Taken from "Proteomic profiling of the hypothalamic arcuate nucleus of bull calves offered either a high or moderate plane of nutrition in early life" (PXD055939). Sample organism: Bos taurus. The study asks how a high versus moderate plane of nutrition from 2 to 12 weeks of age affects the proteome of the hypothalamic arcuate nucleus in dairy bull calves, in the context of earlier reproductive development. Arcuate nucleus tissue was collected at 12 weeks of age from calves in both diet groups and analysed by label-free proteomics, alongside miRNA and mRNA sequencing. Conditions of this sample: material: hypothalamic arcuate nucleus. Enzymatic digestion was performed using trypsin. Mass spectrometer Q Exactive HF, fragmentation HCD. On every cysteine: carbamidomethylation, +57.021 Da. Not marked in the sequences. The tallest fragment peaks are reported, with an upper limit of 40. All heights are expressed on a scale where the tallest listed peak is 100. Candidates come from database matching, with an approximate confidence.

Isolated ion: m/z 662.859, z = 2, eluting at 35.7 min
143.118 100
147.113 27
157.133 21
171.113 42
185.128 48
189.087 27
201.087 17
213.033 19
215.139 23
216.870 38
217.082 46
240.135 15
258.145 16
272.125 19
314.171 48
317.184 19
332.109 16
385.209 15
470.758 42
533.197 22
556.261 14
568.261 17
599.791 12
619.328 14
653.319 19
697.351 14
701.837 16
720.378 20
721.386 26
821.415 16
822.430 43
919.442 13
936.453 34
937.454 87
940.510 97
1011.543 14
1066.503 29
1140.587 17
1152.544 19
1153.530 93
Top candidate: IAEAPASEAVAAPK
Assignment confidence: 0.90
Mods: none
Calculated monoisotopic mass: 1323.7034 Da
Matched intensity: 29%
Bonds covered: 4 of 13
Protein match: Microtubule-associated protein (MAP2, F1MEW3)
Protein's organism: Bos taurus
Measured neutral mass: 1323.703 Da
Residues whose order the peaks leave open: I1-A2, P5-P13
Ion assignments: [(940.510, "y10"), (185.128, "b2"), (314.171, "b3"), (470.758, "y10(2+)"), (147.113, "y1"), (157.133, "a2"), (272.125, "internal AEA"), (1140.587, "y12"), (385.209, "b4"), (240.135, "internal APA"), (1011.543, "y11")]
Another precursor seems to contribute: GLSEDTTEETLK/2 at m/z 661.82, with b2 171.113, b3 258.145, y5 619.328, y6 720.378, y8 936.453